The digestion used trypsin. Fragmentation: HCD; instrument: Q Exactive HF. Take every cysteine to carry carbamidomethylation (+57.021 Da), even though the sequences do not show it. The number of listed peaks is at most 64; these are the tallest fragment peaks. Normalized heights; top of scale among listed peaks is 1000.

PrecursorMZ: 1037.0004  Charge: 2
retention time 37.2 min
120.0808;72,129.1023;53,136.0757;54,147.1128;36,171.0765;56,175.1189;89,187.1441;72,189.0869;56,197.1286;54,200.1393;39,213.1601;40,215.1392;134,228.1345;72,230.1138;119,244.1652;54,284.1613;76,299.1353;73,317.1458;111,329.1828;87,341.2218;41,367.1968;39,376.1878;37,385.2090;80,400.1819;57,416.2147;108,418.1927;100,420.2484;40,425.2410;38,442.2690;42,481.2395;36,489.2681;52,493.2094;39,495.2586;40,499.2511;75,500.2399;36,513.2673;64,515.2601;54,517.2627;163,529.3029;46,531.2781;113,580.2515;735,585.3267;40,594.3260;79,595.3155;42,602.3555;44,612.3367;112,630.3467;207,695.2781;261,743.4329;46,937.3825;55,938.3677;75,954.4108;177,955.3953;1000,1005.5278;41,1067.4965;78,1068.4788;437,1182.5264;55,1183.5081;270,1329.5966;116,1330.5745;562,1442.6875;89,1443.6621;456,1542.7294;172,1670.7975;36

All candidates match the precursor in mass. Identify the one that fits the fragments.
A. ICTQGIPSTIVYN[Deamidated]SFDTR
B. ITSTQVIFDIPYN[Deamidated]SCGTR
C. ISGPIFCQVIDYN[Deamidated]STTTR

B. How many b and y ions match? 1 for A, 15 for B and 1 for C.

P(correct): 99%
Labelled peaks: immonium F = 120.0808, immonium Y = 136.0757, TS-H2O internal = 171.0765, y1 = 175.1189, a2 = 187.1441, TS internal = 189.0869, b2-H2O = 197.1286, QV-CO internal = 200.1393, VI internal = 213.1601, b2 = 215.1392, QV internal = 228.1345, TQ internal = 230.1138, b3-H2O = 284.1613, STQ-H2O internal = 299.1353, STQ internal = 317.1458, TQV internal = 329.1828, QVI internal = 341.2218, IFD internal = 376.1878, b4-H2O = 385.2090, STQV internal = 416.2147, TSTQ internal = 418.1927, TQVI internal = 442.2690, IFDI internal = 489.2681, b5-H2O = 513.2673, b5 = 531.2781, y5 = 580.2515, a6 = 602.3555, b6-H2O = 612.3367, b6 = 630.3467, y6 = 695.2781, b7 = 743.4329, y8-H2O = 937.3825, y8-NH3 = 938.3677, y8 = 955.3953, b9 = 1005.5278, y9 = 1068.4788, y10 = 1183.5081, y11 = 1330.5745, y12 = 1443.6621, y13 = 1542.7294, y14 = 1670.7975